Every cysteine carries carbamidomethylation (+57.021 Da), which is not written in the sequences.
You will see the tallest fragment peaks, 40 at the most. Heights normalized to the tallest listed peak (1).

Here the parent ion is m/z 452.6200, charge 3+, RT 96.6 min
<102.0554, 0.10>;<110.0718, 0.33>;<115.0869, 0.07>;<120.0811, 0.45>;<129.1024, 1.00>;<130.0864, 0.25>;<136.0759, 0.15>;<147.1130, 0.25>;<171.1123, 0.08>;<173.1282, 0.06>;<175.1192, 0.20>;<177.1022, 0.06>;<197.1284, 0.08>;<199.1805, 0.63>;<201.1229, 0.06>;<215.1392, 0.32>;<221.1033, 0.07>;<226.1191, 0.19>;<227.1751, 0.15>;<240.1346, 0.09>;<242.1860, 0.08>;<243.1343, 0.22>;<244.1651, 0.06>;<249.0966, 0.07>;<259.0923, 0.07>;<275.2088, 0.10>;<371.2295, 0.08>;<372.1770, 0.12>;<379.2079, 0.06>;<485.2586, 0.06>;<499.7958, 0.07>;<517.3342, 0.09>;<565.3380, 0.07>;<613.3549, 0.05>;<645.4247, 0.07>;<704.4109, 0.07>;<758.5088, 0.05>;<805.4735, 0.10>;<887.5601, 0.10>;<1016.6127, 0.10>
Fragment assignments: 147.1130 y1, 275.2088 y2, 517.3342 y4, 645.4247 y5, 758.5088 y6, 887.5601 y7, 1016.6127 y8, 565.3380 y9^2+, 227.1751 b2, 129.1024 y1-18, 130.0864 y1-17, 499.7958 y8-18^2+, 199.1805 a2, 371.2295 internal ELK, 372.1770 internal LEE, 485.2586 internal ILEE, 102.0554 Imm-E
Best match: LILEELKLEKK
Estimated confidence: 0.99
Chemical formula: C63H114N14O18; Monoisotopic mass: 1354.8436 Da; Precursor error: -4.0 ppm; Explained intensity: 52%; Bonds covered: 8 of 10; Organism: Homo sapiens; Neutral mass: 1354.838 Da; Order not fixed by the main ion series: L8-E9

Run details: Species sampled: Homo sapiens. Conditions of this sample: material: peripheral blood mononuclear cells; treatment: inflammatory stimulation; extract: cytoplasmic protein fraction; method: Q Exactive, shotgun LC-MS/MS. Proteolysis was carried out with trypsin. For these spectra the fragmentation method was HCD.